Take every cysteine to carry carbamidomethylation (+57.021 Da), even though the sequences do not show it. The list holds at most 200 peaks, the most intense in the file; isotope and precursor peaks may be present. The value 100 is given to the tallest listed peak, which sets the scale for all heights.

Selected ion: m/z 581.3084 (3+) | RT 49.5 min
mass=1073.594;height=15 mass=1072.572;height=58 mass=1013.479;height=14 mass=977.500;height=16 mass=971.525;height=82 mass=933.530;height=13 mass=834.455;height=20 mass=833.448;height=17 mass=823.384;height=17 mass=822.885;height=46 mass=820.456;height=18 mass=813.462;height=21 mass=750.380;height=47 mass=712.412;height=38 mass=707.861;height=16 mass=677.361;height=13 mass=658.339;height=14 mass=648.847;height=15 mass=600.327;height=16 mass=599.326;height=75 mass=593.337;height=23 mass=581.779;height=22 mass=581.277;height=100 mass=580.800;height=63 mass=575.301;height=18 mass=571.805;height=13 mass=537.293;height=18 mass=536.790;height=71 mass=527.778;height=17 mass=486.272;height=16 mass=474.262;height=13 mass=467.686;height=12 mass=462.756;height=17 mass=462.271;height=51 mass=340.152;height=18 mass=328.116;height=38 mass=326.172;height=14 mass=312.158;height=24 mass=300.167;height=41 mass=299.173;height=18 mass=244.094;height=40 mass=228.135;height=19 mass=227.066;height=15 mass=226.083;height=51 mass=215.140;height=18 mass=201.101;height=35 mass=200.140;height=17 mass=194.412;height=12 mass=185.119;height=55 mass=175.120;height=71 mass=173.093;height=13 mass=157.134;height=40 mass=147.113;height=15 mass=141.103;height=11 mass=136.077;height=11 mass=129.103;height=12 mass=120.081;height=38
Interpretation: QDIAELTGTTLHTVSR
Confidence in the match: very strong, 99%
Other candidates: none in contention
Mods: none
Elemental formula: C73H124N22O27
Error: +1.6 ppm
Intensity explained: 48%
Backbone bonds with an ion: 9 of 15
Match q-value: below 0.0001
Source protein: NnrR, transcriptional regulator (nnrR, Q576Z8)
Organism: Brucella abortus
Order not fixed by the main ion series: Q1-D2, I3-E5, G8-T9, T13-S15
Labelled peaks:
y1 175.120
internal LT 215.140
b2-H2O 226.083
b2-NH3 227.066
b2 244.094
y5 2+ 300.167
b3-NH3 340.152
y4 462.271
y9 2+ 486.272
y10-H2O 2+ 527.778
y10 2+ 536.790
y10 2+ 13C 537.293
parent-H2O 3+ 575.301
y11 2+ 593.337
y5 599.326
y5 13C 600.327
y12-H2O 2+ 648.847
y6 712.412
y7 813.462
y9 971.525
b10-NH3 1013.479
y10 1072.572

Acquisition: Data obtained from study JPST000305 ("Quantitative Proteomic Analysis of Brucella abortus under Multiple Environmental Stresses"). Sample origin: Brucella abortus. Sample conditions: strain: 104-M; material: cells. Proteolysis was carried out with trypsin. The mass spectrometer was Q Exactive.